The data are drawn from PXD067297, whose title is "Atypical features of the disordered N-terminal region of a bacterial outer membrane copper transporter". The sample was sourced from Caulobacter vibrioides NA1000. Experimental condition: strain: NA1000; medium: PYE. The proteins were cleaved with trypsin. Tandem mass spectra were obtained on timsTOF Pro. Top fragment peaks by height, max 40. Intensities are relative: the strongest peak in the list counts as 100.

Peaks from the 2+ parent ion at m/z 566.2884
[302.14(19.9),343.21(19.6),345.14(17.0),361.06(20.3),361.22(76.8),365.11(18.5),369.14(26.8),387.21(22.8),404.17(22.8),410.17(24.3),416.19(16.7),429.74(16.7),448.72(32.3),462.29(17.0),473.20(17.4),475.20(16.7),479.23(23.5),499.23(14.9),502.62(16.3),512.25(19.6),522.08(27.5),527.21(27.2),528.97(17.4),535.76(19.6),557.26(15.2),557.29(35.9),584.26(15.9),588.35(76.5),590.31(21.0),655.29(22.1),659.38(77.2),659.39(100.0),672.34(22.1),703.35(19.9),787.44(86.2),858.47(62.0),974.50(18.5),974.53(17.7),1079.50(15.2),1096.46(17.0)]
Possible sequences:
1) GTDAQAQVSVR | 99%
Modifications: none | Monoisotopic mass: 1130.5680 Da | Mass error: -5.1 ppm | Intensity explained: 44% | From protein: 2-isopropylmalate synthase (leuA, B8H607) | Protein's organism: Caulobacter vibrioides
Ions assigned:
[302.14(19.9) <?>,343.21(19.6) <y3-H2O>,345.14(17.0) <b4>,361.06(20.3) <?>,361.22(76.8) <y3>,365.11(18.5) <?>,369.14(26.8) <?>,387.21(22.8) <?>,404.17(22.8) <?>,410.17(24.3) <?>,416.19(16.7) <?>,429.74(16.7) <y8²⁺>,448.72(32.3) <?>,462.29(17.0) <?>,473.20(17.4) <b5>,475.20(16.7) <?>,479.23(23.5) <?>,499.23(14.9) <?>,502.62(16.3) <?>,512.25(19.6) <?>,522.08(27.5) <?>,527.21(27.2) <b6-NH3>,528.97(17.4) <?>,535.76(19.6) <?>,557.26(15.2) <?>,557.29(35.9) <parent-H2O²⁺>,584.26(15.9) <?>,588.35(76.5) <y5>,590.31(21.0) <?>,655.29(22.1) <?>,659.38(77.2) <y6>,659.39(100.0) <?>,672.34(22.1) <?>,703.35(19.9) <?>,787.44(86.2) <y7>,858.47(62.0) <y8>,974.50(18.5) <?>,974.53(17.7) <?>,1079.50(15.2) <?>,1096.46(17.0) <?>]